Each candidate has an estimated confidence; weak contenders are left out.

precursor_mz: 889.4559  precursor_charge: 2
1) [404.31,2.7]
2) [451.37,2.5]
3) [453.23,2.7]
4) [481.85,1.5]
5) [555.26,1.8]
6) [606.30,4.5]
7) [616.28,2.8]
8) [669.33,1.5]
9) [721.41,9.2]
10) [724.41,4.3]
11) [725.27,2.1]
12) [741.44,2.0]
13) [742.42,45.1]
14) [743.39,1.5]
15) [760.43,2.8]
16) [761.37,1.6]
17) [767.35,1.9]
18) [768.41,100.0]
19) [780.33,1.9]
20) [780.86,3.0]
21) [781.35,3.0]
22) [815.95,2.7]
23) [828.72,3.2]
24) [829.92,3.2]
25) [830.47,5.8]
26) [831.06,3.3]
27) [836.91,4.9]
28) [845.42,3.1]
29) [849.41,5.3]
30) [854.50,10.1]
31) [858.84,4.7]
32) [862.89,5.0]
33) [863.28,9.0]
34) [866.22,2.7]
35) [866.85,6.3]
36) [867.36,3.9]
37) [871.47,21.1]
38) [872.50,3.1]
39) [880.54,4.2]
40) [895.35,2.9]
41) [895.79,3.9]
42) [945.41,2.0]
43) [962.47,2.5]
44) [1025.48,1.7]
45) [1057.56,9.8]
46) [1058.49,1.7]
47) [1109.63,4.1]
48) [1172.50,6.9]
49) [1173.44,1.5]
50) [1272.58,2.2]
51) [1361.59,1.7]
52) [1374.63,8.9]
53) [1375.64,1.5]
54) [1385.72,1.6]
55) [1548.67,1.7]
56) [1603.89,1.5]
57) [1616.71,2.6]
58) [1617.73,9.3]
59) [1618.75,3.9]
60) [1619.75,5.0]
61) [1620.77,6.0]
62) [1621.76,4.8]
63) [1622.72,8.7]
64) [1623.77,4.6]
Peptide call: (tmtpro)-VSDDQLFYLMSR
How sure: probable, 90%
Modified residues: a TMTpro tag on the N-terminus; Theoretical neutral mass: 1776.9041 Da; Mass error: -3.9 ppm; Bonds covered: 9 of 11; Protein: Iron-sulfur cluster assembly protein SufB (KY5_1846c, A0A291Q605); Location: 419-430; Organism: Streptomyces formicae; Residues whose order the peaks leave open: S2-D3, M10-S11
Matched peaks:
1) [404.31,2.7] = b1
2) [451.37,2.5] = ?
3) [453.23,2.7] = ?
4) [481.85,1.5] = ?
5) [555.26,1.8] = ?
6) [606.30,4.5] = b3
7) [616.28,2.8] = ?
8) [669.33,1.5] = y5
9) [721.41,9.2] = b4
10) [724.41,4.3] = ?
11) [725.27,2.1] = ?
12) [741.44,2.0] = ?
13) [742.42,45.1] = ?
14) [743.39,1.5] = ?
15) [760.43,2.8] = ?
16) [761.37,1.6] = ?
17) [767.35,1.9] = ?
18) [768.41,100.0] = ?
19) [780.33,1.9] = ?
20) [780.86,3.0] = ?
21) [781.35,3.0] = ?
22) [815.95,2.7] = ?
23) [828.72,3.2] = ?
24) [829.92,3.2] = ?
25) [830.47,5.8] = ?
26) [831.06,3.3] = ?
27) [836.91,4.9] = ?
28) [845.42,3.1] = ?
29) [849.41,5.3] = b5
30) [854.50,10.1] = ?
31) [858.84,4.7] = ?
32) [862.89,5.0] = ?
33) [863.28,9.0] = ?
34) [866.22,2.7] = ?
35) [866.85,6.3] = ?
36) [867.36,3.9] = ?
37) [871.47,21.1] = ?
38) [872.50,3.1] = ?
39) [880.54,4.2] = prec-H2O++
40) [895.35,2.9] = ?
41) [895.79,3.9] = ?
42) [945.41,2.0] = b6-NH3
43) [962.47,2.5] = b6
44) [1025.48,1.7] = ?
45) [1057.56,9.8] = y8
46) [1058.49,1.7] = y8 isotope
47) [1109.63,4.1] = b7
48) [1172.50,6.9] = y9
49) [1173.44,1.5] = y9 isotope
50) [1272.58,2.2] = b8
51) [1361.59,1.7] = ?
52) [1374.63,8.9] = y11
53) [1375.64,1.5] = y11 isotope
54) [1385.72,1.6] = b9
55) [1548.67,1.7] = ?
56) [1603.89,1.5] = b11
57) [1616.71,2.6] = ?
58) [1617.73,9.3] = ?
59) [1618.75,3.9] = ?
60) [1619.75,5.0] = ?
61) [1620.77,6.0] = ?
62) [1621.76,4.8] = ?
63) [1622.72,8.7] = ?
64) [1623.77,4.6] = ?

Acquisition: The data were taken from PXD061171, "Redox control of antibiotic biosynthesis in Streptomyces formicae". The biological material was derived from Streptomyces formicae. Sample conditions: material: whole-cell biomass; medium: SFM agar; time: 5 days growth. Digestion protease: trypsin. Measured on Orbitrap Eclipse (CID). Low-resolution MS/MS; allow 0.5 m/z on fragment masses.